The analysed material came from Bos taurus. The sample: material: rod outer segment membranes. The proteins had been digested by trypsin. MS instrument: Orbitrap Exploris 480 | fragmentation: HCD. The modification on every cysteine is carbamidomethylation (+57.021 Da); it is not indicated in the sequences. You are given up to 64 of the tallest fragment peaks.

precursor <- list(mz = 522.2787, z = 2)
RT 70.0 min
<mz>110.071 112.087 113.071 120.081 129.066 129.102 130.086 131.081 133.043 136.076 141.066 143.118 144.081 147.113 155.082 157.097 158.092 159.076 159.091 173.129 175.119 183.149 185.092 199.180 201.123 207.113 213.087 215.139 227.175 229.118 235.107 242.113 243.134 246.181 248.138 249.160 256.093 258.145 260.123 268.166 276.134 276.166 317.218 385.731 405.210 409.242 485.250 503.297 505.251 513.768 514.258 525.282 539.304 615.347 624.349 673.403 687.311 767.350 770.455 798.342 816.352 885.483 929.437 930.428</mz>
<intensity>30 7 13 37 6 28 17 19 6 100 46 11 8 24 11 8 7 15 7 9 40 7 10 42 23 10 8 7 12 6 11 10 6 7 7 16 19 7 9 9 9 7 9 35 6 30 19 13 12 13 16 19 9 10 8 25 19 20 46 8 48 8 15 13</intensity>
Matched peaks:
m/z 141.066: b2-H2O
m/z 770.455: y7
m/z 385.731: y7^2
m/z 129.102: y1-H2O
m/z 673.403: y6
m/z 147.113: y1
m/z 525.282: int(PGLWA)
m/z 131.081: a2
m/z 256.093: b3-H2O
m/z 130.086: y1-NH3
m/z 159.076: b2
m/z 503.297: y4
m/z 513.768: parent-NH3^2
m/z 268.166: int(PGL)
m/z 317.218: y3
m/z 885.483: y8
m/z 624.349: int(PGLWAV)
m/z 246.181: y2
m/z 159.091: imm. W
What it could be:
  GTDPGLWAVK | very high
Share of listed intensity explained: 33% | Backbone bonds with an ion: 7 of 9 | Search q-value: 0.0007 | Protein match: Prenylcysteine oxidase 1 (PCYOX1, F1N2K1) | Location: 245-254 | Measured neutral mass: 1042.543 Da | Cleavage: one end was not made by the enzyme | Residues whose order the peaks leave open: G1-T2, G5-L6